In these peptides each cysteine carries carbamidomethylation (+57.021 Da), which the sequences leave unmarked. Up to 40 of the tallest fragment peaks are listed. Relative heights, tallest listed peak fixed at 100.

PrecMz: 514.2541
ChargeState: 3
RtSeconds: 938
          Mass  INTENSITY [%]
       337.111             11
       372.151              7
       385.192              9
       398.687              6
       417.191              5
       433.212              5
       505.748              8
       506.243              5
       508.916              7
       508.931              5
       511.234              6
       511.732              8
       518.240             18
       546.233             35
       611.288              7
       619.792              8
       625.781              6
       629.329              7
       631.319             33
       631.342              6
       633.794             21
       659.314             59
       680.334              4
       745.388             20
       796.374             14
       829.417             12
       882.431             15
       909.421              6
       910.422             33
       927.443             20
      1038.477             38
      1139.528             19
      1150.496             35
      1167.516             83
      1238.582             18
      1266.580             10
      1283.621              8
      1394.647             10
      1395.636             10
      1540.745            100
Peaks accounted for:
1540.75	p
1167.52	b9
659.31	b5
1038.48	b8
546.23	b4
1150.50	b9-NH3
631.32	a5
910.42	b7
633.79	b10++
745.39	y6
1139.53	a9
518.24	a4
882.43	y7
796.37	b6
1266.58	b10
1394.65	b11
372.15	internal-NQE
398.69	b6++
631.34	y5
511.23	b8-NH3++
433.21	y7-NH3++
417.19	b3
Candidates:
- RMEELHNQEVQK 0.99
Modifications: none | Molecular formula: C63H105N21O22S | Taxon: Homo sapiens | Observed mass: 1539.740 Da

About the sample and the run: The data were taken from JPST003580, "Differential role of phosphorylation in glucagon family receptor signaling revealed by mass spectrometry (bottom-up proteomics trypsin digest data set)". Sample from Homo sapiens. Recorded for this sample: strain: FreeStyle 293-F; material: cells; treatment: vehicle (DMSO); time: 10 min. Proteins were digested with trypsin.